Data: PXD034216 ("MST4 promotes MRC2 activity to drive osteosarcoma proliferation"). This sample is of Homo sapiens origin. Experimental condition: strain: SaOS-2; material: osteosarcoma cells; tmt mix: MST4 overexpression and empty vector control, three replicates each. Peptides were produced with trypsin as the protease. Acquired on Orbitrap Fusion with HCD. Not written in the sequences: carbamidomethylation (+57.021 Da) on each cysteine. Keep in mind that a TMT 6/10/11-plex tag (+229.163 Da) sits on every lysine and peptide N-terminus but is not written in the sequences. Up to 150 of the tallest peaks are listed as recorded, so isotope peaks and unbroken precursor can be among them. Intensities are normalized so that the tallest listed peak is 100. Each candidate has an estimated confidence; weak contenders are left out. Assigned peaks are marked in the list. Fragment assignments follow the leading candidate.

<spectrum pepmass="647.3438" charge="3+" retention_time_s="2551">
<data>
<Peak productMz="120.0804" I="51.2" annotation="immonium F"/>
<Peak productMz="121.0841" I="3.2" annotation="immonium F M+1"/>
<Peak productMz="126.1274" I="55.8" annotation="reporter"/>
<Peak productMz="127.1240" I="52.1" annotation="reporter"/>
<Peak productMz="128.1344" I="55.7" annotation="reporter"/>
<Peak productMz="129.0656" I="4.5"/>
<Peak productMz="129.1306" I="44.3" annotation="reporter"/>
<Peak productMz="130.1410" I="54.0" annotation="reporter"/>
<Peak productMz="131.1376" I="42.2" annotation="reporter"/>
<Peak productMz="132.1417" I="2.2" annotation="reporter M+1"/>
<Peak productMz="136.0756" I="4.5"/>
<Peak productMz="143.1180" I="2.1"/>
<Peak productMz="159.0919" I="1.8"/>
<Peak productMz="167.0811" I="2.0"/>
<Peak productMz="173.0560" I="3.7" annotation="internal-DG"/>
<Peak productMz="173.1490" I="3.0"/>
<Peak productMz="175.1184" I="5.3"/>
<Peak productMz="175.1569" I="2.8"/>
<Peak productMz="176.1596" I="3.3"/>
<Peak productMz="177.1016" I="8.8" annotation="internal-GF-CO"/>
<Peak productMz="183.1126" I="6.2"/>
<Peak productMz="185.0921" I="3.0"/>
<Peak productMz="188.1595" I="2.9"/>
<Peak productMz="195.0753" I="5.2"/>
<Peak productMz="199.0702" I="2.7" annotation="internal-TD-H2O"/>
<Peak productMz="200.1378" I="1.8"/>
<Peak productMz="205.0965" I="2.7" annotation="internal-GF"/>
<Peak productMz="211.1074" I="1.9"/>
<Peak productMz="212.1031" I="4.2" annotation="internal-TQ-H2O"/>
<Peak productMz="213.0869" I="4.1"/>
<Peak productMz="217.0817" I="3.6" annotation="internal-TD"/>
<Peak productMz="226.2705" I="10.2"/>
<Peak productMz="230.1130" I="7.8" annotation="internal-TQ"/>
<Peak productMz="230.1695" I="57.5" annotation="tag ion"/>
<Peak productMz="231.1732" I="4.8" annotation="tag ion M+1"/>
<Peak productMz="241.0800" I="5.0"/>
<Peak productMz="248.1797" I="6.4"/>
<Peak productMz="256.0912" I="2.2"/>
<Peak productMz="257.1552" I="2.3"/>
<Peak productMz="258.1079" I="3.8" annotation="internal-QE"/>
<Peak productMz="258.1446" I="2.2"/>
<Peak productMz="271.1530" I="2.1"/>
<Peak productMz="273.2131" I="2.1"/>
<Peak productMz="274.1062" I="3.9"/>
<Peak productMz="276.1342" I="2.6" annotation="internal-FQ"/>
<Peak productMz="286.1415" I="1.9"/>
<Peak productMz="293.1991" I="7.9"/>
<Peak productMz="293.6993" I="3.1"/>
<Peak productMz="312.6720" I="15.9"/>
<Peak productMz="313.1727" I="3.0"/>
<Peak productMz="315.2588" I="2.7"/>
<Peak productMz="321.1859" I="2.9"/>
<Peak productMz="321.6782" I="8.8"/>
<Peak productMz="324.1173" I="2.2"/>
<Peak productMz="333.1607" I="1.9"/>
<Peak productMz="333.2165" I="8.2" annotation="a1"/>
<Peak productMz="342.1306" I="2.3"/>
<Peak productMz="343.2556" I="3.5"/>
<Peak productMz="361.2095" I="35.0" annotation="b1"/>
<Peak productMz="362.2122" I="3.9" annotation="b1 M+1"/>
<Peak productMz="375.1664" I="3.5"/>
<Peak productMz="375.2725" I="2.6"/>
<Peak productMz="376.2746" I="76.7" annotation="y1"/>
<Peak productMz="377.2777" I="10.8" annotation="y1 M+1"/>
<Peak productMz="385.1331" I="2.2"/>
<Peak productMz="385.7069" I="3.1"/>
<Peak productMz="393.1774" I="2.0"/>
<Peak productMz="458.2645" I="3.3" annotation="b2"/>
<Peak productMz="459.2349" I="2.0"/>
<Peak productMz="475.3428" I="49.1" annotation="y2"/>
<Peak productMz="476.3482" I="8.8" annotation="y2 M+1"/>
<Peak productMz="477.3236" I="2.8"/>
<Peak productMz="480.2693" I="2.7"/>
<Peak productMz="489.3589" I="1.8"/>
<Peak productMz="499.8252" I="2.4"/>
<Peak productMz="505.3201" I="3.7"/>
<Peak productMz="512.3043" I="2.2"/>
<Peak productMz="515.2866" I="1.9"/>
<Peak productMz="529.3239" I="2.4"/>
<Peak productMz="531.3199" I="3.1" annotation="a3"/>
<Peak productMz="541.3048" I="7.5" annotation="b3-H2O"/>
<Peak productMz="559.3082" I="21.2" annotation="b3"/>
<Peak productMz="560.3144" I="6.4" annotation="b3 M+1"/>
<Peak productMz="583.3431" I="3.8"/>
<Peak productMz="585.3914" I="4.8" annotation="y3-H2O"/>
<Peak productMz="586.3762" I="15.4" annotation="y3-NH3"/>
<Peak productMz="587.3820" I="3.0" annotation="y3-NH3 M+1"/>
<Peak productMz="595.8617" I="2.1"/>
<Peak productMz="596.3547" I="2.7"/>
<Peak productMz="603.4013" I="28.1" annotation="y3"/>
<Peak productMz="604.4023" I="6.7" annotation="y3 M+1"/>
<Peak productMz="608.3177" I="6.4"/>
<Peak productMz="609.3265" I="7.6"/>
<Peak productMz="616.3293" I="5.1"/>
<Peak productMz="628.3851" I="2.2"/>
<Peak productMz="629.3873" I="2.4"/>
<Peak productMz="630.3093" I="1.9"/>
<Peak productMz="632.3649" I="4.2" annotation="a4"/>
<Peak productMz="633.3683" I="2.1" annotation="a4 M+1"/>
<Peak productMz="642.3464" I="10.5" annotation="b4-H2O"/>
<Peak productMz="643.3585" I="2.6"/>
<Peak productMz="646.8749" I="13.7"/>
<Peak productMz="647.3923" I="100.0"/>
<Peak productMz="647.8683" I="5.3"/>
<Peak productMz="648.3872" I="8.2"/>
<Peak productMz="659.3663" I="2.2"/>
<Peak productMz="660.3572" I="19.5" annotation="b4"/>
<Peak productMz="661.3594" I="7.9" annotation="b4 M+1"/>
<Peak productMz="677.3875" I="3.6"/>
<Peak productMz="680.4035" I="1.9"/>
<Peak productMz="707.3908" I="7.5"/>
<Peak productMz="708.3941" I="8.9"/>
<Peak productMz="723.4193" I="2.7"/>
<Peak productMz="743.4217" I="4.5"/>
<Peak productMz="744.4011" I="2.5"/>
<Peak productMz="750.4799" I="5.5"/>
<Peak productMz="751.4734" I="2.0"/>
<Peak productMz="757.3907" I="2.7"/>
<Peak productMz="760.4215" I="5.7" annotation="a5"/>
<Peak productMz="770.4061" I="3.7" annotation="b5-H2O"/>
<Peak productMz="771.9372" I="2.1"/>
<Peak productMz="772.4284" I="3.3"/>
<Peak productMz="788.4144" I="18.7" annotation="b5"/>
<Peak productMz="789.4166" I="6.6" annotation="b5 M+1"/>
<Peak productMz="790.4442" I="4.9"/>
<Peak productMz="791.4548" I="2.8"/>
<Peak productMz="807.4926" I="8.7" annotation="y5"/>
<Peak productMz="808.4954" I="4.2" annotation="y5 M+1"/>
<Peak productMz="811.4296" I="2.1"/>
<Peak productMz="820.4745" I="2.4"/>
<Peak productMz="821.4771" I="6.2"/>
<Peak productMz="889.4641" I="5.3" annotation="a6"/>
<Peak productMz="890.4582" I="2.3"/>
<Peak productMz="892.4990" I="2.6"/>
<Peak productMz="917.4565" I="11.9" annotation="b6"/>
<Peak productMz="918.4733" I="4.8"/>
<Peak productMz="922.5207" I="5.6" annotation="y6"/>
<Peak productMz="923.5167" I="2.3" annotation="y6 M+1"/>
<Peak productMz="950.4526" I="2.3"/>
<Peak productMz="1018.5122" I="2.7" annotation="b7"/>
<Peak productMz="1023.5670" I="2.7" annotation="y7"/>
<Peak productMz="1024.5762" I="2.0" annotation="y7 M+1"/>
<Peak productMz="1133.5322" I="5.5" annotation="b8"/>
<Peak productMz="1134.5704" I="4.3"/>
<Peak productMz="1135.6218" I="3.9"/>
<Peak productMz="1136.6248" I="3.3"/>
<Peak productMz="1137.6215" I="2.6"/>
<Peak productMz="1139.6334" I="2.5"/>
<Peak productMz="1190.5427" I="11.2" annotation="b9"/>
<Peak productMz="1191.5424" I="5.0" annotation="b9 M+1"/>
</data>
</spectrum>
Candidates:
- MPTTQETDGFQVK (secure)
Theoretical neutral mass: 1939.0127 Da; Precursor error: -1.6 ppm; Taxon: Homo sapiens; Precursor neutral mass: 1939.010 Da; Stretches of unproven order: none